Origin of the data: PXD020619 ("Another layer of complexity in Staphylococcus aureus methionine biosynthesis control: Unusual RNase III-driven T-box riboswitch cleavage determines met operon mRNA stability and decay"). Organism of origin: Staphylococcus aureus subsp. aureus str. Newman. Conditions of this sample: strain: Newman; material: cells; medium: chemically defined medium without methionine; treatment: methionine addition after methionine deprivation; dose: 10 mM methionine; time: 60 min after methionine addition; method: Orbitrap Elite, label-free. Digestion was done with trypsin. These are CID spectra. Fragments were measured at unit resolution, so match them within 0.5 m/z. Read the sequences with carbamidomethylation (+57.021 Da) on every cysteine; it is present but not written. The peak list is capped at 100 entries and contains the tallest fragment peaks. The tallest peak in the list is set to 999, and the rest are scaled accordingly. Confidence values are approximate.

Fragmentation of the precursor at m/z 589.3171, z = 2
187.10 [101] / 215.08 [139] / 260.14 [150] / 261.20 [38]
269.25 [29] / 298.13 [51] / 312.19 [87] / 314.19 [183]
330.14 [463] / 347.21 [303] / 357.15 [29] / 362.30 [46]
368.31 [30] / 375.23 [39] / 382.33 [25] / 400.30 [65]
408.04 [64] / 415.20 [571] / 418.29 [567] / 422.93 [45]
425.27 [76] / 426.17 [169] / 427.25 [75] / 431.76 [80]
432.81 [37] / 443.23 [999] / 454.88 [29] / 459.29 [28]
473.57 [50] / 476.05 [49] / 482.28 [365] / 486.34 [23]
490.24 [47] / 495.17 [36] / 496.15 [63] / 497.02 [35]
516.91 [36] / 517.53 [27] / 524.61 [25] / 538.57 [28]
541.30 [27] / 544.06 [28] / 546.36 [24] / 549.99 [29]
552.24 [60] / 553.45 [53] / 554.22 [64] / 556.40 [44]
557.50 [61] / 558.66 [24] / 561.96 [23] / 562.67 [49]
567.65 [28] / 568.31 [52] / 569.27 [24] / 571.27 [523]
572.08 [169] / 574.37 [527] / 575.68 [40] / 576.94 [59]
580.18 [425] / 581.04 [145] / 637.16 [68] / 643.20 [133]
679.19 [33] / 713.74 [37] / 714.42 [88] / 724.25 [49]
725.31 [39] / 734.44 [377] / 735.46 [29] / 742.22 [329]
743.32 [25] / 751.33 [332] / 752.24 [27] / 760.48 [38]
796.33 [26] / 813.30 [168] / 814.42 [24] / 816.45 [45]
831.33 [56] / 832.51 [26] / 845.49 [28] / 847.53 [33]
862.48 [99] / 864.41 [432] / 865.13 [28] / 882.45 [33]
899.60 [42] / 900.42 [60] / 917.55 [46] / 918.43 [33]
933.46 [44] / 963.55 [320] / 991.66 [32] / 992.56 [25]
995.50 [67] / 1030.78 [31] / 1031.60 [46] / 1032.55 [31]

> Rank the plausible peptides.
1. TLVLNM[Oxidation]QTNK | 0.99

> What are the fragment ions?
864.41: y7, 580.18: precursor-18^2+, 482.28: y8^2+, 751.33: y6, 963.55: y8, 314.19: b3, 215.08: b2, 187.10: a2, 900.42: b8-17, 490.24: y4, 362.30: y3, 917.55: b8, 1031.60: b9, 816.45: b7, 918.43: b8 M+1, 1032.55: b9 M+1, 752.24: y6 M+1, 541.30: b5

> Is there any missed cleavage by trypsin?
No.

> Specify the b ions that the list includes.
b2, b3, b5, b7, b8 and b9.